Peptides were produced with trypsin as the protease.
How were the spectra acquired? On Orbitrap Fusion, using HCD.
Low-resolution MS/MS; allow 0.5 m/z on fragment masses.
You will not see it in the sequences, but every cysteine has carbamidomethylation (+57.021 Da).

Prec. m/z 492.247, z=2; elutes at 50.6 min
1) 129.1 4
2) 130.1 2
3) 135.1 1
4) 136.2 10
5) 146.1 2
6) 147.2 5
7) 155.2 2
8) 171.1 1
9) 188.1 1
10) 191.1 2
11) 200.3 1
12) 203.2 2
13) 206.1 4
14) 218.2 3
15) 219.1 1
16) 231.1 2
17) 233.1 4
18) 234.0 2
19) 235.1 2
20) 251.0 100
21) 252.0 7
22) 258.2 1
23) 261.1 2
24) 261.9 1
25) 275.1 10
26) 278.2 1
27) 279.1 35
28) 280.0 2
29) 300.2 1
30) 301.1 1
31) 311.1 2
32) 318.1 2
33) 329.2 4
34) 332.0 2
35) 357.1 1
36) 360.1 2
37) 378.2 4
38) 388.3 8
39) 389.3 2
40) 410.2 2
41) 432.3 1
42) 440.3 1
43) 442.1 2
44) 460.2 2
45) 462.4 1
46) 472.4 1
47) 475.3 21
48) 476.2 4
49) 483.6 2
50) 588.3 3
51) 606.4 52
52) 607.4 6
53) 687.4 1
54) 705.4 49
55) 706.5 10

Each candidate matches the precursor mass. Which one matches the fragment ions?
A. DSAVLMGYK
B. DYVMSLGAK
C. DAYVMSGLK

Answer: B, DYVMSLGAK.

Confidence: very strong, 99%
Peak labels: {"147.2": "y1", "218.2": "y2", "275.1": "y3", "388.3": "y4", "475.3": "y5", "606.4": "y6", "705.4": "y7", "279.1": "b2", "378.2": "b3", "129.1": "y1-H2O", "588.3": "y6-H2O", "261.1": "b2-H2O", "251.0": "a2", "136.2": "Y immonium", "389.3": "y4 isotope", "476.2": "y5 isotope", "607.4": "y6 isotope", "706.5": "y7 isotope"}